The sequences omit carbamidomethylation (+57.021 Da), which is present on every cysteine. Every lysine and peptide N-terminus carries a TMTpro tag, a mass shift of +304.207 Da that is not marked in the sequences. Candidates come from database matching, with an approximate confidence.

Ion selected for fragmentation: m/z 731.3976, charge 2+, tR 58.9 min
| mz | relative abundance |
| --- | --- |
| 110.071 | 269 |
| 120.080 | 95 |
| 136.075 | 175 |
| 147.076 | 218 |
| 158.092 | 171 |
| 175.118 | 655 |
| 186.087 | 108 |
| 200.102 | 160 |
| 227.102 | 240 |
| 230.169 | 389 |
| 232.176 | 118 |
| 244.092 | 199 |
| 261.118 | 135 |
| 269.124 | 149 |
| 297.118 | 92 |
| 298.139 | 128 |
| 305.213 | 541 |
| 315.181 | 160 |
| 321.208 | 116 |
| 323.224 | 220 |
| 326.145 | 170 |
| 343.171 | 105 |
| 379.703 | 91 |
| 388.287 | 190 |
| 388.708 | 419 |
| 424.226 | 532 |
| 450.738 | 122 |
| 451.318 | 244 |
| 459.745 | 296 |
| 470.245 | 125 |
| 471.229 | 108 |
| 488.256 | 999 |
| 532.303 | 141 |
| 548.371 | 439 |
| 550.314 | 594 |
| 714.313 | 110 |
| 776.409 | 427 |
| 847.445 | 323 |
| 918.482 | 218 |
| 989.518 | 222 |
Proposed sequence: GSTPEAAAQVVQ
Estimated probability: 99%
Share of listed intensity explained: 28%; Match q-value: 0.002; From protein: Elongation factor 1-gamma (Eef1g, Q9D8N0); Protein positions: 86-97; Protein's organism: Mus musculus; Measured neutral mass: 1460.781 Da; Cleavage: one end was not made by the enzyme
Annotation:
550.314	b3
305.213	whole tag
776.409	b5
847.445	b6
989.518	b8
918.482	b7
147.076	y1
532.303	b3-H2O
298.139	int PEA

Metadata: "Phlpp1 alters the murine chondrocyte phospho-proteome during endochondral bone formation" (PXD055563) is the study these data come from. The material is from Mus musculus. Sample details: material: chondrocytes; extract: total protein (unenriched); fraction: 02. Digest: trypsin. The measurements were made on Orbitrap Fusion Lumos.